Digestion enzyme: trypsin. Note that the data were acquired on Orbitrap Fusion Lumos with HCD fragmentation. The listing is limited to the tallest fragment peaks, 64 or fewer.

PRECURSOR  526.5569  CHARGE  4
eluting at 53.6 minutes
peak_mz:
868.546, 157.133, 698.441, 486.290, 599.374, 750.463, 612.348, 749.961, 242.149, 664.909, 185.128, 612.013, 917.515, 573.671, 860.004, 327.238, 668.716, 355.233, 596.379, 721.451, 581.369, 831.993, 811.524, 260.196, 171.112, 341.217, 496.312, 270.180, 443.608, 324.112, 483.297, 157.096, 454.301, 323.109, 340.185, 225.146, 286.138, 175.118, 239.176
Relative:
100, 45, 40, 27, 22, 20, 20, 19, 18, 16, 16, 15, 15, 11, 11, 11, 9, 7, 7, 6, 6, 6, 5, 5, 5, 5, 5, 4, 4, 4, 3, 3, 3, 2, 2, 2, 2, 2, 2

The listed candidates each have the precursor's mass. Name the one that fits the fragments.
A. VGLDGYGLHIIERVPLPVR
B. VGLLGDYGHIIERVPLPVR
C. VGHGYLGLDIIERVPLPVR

(A)
The matched b and y ions number 15 for A, 11 for B and 6 for C.

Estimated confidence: confident
Peak labels: b2 (157.096), y1 (175.118), b3 (270.180), internal GLD (286.138), y11^3 (443.608), y8^2 (483.297), y15^3 (573.671), y5 (581.369), y10^2 (596.379), y16^3 (612.013), y16^3 M+1 (612.348), y11^2 (664.909), y18^3 (668.716), y12^2 (721.451), y13^2 (749.961), y13^2 M+1 (750.463), y15^2 (860.004), y16^2 (917.515)
Looks chimeric with: AIGLVLPELK, charge 2, m/z 526.84; its peaks: b2 (185.128), b3 (242.149), y2 (260.196), b4 (355.233), b5 (454.301), y4 (486.290), y5 (599.374), y6 (698.441), y7 (811.524), y8 (868.546)